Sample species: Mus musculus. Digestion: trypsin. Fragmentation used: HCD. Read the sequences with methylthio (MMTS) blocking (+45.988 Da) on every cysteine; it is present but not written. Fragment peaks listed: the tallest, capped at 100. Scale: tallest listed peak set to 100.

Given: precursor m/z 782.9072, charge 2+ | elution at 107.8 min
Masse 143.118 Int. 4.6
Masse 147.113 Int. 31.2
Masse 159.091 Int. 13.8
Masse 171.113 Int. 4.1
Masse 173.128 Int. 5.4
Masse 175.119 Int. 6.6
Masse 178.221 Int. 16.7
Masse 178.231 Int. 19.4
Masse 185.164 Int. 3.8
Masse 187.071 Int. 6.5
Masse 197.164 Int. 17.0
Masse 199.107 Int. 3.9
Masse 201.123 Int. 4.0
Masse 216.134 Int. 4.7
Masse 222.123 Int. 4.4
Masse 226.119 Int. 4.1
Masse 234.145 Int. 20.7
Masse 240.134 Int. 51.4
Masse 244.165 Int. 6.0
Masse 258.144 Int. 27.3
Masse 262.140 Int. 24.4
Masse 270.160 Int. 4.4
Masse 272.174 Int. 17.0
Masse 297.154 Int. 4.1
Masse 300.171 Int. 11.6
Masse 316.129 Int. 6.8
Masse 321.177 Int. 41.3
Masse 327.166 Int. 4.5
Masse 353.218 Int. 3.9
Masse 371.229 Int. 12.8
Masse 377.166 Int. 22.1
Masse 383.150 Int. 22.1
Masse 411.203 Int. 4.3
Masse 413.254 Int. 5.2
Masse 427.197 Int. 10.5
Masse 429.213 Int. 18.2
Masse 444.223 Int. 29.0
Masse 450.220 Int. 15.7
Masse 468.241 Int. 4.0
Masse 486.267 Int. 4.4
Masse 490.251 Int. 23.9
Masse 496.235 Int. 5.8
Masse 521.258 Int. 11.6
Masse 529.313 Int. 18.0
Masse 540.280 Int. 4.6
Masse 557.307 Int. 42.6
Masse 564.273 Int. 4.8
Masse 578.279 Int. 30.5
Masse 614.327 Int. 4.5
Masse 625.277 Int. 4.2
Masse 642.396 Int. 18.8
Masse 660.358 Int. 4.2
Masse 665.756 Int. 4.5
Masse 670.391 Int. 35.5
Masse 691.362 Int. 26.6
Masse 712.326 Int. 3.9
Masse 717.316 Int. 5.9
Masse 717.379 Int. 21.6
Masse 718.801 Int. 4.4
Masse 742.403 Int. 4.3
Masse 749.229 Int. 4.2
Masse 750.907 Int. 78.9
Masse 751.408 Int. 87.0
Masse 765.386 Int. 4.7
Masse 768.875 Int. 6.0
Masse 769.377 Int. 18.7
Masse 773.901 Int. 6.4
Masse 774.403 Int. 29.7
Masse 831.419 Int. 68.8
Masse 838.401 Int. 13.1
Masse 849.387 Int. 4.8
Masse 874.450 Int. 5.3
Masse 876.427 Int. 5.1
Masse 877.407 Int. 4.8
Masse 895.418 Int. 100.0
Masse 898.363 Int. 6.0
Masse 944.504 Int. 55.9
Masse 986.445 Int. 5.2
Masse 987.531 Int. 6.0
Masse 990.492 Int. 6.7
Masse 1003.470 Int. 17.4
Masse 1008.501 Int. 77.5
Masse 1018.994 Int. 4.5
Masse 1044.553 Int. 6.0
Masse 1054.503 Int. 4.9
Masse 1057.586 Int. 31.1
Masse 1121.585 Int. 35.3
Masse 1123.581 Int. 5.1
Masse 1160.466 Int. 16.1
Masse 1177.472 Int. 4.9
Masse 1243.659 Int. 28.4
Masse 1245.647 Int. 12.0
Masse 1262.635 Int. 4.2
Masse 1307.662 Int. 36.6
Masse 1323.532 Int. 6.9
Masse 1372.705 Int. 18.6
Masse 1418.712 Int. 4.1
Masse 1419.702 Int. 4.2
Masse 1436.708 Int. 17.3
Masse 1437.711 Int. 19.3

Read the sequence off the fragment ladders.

The neutral mass calculated from the precursor m/z 782.9072 and charge 2+ is 1563.800 Da.

y series, read from the C-terminus, beginning at water plus a proton (19.018):
y1 147.113: +128.095 = K
y2 234.145: +87.032 = S
y3 321.177: +87.032 = S
y4 450.220: +129.043 = E
y5 521.258: +71.038 = A
y6 578.279: +57.021 = G
y7 691.362: +113.083 = L/I
y8 838.401: +147.039 = M(+15.99)
y9 895.418: +57.017 = G
y10 1008.501: +113.083 = L/I
y11 1121.585: +113.084 = L/I
y12 1307.662: +186.077 = W
y13 1436.708: +129.046 = E
Subtracting the last y ion from MH+: 128.10 = K

From the N-terminus, the b series, with one proton (1.007) as its origin:
b2 258.144: +257.137 = tentatively E + K, or R + T, order unknown
b3 444.223: +186.079 = W
b4 557.307: +113.084 = L/I
b5 670.391: +113.084 = L/I
b7 874.450: +204.059 = tentatively G + M(+15.99), order unknown
b8 987.531: +113.081 = L/I
b9 1044.553: +57.022 = G

The match is the peptide KEWLLGM(+15.99)LGAESSK. Its calculated mass is 1563.797 Da. These steps cannot tell L from I.

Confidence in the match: 0.99
Annotated peaks: 147.11: y1, 234.15: y2, 321.18: y3, 450.22: y4, 521.26: y5, 578.28: y6, 691.36: y7, 838.40: y8, 895.42: y9, 1008.50: y10, 1121.59: y11, 1307.66: y12, 1436.71: y13, 258.14: b2, 444.22: b3, 557.31: b4, 670.39: b5, 874.45: b7, 987.53: b8, 1044.55: b9, 216.13: y2-H2O, 774.40: y8-CH4SO, 831.42: y9-CH4SO, 877.41: y9-H2O, 944.50: y10-CH4SO, 990.49: y10-H2O, 1057.59: y11-CH4SO, 1243.66: y12-CH4SO, 1372.71: y13-CH4SO, 240.13: b2-H2O, 427.20: b3-NH3, 540.28: b4-NH3, 429.21: b7-NH3++, 529.31: a4, 642.40: a5, 750.91: precursor-CH4SO++, 773.90: precursor-H2O++, 143.12: internal LG-CO, 171.11: internal LG, 272.17: internal WL-CO, 300.17: internal WL, 316.13: internal EW, 413.25: internal WLL, 159.09: imm(W), 751.41: precursor-CH4SO++ 13C, 1437.71: y13 13C